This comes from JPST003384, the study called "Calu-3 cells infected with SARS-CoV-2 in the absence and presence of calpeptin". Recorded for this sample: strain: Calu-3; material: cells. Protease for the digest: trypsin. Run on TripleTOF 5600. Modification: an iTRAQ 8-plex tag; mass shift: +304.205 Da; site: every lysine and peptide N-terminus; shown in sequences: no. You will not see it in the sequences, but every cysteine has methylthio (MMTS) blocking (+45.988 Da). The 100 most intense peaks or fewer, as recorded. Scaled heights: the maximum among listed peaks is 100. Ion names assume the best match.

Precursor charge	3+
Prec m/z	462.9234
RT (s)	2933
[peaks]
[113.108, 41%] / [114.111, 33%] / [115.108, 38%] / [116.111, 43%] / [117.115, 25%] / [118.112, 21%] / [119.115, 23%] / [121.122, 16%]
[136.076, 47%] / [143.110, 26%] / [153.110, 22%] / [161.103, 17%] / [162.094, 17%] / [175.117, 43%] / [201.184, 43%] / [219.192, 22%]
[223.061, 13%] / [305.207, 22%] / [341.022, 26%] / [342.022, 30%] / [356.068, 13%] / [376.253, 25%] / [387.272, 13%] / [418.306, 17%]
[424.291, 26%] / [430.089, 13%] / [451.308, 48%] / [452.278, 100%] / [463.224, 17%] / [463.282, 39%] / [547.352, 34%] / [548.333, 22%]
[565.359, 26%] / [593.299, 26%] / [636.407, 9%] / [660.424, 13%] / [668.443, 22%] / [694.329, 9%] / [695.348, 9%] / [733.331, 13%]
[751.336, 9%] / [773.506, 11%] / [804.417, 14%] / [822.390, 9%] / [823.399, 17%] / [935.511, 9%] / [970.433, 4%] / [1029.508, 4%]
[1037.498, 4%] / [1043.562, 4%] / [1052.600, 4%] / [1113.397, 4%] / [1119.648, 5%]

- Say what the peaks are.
  175.12 y1 +R; 387.27 y3 +LV; 593.30 y5 +GC; 694.33 y6 +T; 822.39 y8 +AG; 452.28 b1 +F; 565.36 b2 +I; 636.41 b3 +A; 733.33 y7-H2O; 547.35 b2-H2O; 424.29 a1; 113.11 reporter ion; 114.11 reporter ion; 115.11 reporter ion; 116.11 reporter ion; 117.12 reporter ion; 118.11 reporter ion; 119.12 reporter ion; 121.12 reporter ion

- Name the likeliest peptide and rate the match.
  FIAGTGCLVR
P(correct): 0.99

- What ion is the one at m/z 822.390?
  At m/z 822.390: y8, corresponding to the last 8 residues (AGTGCLVR), charge 1+.

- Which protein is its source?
  Glycerol-3-phosphate phosphatase (PGP, A6NDG6), residues 211 to 220.

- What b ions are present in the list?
  b1, b2 and b3.

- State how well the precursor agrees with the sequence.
  Taking 462.9228 as the calculated m/z, the error equals +1.3 ppm.